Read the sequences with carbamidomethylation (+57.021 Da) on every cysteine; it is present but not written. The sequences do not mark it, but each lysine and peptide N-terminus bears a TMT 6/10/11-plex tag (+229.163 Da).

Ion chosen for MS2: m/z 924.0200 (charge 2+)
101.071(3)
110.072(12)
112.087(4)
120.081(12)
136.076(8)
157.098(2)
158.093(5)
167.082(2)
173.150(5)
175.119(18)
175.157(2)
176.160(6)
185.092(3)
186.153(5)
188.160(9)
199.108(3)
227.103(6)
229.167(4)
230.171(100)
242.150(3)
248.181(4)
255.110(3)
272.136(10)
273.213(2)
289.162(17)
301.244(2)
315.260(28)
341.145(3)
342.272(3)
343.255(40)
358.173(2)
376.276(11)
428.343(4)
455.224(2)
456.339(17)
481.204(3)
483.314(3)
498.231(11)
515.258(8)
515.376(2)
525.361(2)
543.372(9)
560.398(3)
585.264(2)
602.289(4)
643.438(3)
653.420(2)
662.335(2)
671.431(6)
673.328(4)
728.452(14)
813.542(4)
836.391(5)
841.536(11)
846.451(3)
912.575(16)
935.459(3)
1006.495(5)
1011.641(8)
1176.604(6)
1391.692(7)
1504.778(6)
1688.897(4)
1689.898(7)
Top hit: LLSQGLAVYASPENR
Reliability: confident
Formula: C79[13C]4H136N21[15N]O25
Theoretical neutral mass: 1846.0152 Da
Mass error: +5.6 ppm
Matched intensity: 79%
Cleavages seen: 13 of 14
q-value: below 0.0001
Neutral mass: 1846.025 Da
Order taken from the database: P12-E13
Fragment matches:
- 230.17: tag ion
- 343.26: b1
- 315.26: a1
- 175.12: y1
- 456.34: b2
- 289.16: y2
- 912.58: b7
- 728.45: b5
- 841.54: b6
- 498.23: y4-17
- 272.14: y2-17
- 543.37: b3
- 1011.64: b8
- 515.26: y4
- 136.08: imm. Y
- 1391.69: y13
- 671.43: b4
- 1504.78: y14
- 1176.60: y11
- 227.10: internal-PE
- 158.09: y1-17
- 836.39: y7
- 1006.50: y9
- 813.54: a6
- 673.33: y6
- 428.34: a2
- 602.29: y5
- 112.09: imm. R-17
- 643.44: a4
- 199.11: internal-PE-28
- 341.15: internal-PEN
- 101.07: imm. Q
- 935.46: y8
- 185.09: internal-SP
- 242.15: internal-GLA
- 515.38: a3
- 525.36: b3-18
- 167.08: internal-SP-18
- 585.26: y5-17
- 653.42: b4-18
- 157.10: internal-SP-28

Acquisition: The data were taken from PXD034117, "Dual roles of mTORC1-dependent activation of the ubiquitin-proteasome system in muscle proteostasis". The sample analysed here came from Mus musculus. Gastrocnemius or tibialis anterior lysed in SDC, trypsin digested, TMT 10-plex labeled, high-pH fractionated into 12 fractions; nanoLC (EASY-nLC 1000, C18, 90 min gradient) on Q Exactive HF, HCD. Sample conditions: material: skeletal muscle. Proteolytic enzyme: trypsin. Instrument | Q Exactive HF.